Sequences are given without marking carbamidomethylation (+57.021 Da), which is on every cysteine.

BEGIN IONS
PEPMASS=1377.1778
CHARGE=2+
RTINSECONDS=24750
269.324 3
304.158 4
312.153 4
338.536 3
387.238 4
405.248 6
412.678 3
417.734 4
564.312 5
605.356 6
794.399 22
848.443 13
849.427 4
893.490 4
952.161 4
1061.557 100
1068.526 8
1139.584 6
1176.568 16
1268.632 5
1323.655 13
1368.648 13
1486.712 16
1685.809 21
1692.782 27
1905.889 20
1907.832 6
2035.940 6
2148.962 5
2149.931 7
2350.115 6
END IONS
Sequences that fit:
  KIYSLNEGYAQYFDPAVTEFLER (0.99)
PTMs: none
Monoisotopic mass: 2752.3384 Da
Bond coverage: 12 of 22
Neutral mass: 2752.341 Da
Residues the ladder does not order: K1-Y3, S4-L5, N6-E7, G8-Y9, P15-V17, T18-E19, F20-L21, E22-R23
Peaks accounted for: {"y2": 304.158, "y4": 564.312, "y6": 794.399, "y9": 1061.557, "y10": 1176.568, "y11": 1323.655, "y12": 1486.712, "y14": 1685.809, "y16": 1905.889, "y18": 2148.962, "b3": 405.248, "b5": 605.356, "b7": 848.443, "b9": 1068.526, "b10": 1139.584, "b14": 1692.782, "b3-H2O": 387.238, "precursor-NH3²⁺": 1368.648}

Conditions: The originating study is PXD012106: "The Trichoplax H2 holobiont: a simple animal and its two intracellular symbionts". Organism: Trichoplax sp. H2. Experimental condition: material: whole animals. Cleavage enzyme: trypsin. The instrument in this experiment was Q Exactive; ions were fragmented by HCD.